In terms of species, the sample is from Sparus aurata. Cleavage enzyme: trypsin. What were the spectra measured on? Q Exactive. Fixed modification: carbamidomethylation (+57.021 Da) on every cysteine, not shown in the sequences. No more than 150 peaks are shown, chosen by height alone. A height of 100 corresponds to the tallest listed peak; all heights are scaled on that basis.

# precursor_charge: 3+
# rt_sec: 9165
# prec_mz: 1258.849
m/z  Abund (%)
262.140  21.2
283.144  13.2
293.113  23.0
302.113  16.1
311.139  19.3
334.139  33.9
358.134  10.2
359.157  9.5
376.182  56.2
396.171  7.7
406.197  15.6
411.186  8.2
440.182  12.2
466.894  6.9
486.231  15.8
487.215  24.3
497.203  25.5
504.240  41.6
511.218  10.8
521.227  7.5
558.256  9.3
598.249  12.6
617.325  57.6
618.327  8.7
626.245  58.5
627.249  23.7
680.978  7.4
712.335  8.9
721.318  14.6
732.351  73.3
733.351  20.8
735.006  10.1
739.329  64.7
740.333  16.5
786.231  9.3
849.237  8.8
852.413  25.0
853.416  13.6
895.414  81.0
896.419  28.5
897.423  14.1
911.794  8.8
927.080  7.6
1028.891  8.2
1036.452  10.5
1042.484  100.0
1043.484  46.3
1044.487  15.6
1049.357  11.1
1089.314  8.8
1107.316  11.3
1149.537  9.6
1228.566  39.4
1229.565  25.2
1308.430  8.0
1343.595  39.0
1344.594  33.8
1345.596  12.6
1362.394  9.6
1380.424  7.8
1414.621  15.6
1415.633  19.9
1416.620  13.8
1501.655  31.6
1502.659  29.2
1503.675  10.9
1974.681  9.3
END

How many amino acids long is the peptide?
32 amino acid residues.

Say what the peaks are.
{"1042.484": "y8", "895.414": "y7", "732.351": "y6", "739.329": "b6", "626.245": "b5", "617.325": "y5", "376.182": "y3", "1043.484": "y8 13C", "504.240": "y4", "1228.566": "y9", "1343.595": "y10", "334.139": "b3", "1344.594": "y10 13C", "1501.655": "y12", "1502.659": "y12 13C", "896.419": "y7 13C", "497.203": "b4", "1229.565": "y9 13C", "852.413": "b7", "487.215": "y4-17", "627.249": "b5 13C", "293.113": "internal YE", "262.140": "y2", "733.351": "y6 13C", "1415.633": "y11 13C", "311.139": "internal FY", "740.333": "b6 13C", "302.113": "internal DW", "486.231": "y4-18", "1044.487": "y8 13C2", "1414.621": "y11", "406.197": "internal YEI", "721.318": "b6-18", "897.423": "y7 13C2", "853.416": "b7 13C", "283.144": "internal FY-28", "1345.596": "y10 13C2", "598.249": "a5", "440.182": "internal FYE", "1503.675": "y12 13C2", "511.218": "internal AFYE", "1036.452": "b9-18", "358.134": "internal QND", "1149.537": "b10-18", "359.157": "y3-17", "618.327": "y5 13C"}

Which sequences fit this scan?
DAFYEIIDSLSGDDDDEDEESADWFYDLQNDK
Reliability: 99%

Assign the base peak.
Ion y8 is the peak at m/z 1042.484: the last 8 residues (FYDLQNDK), charge 1+.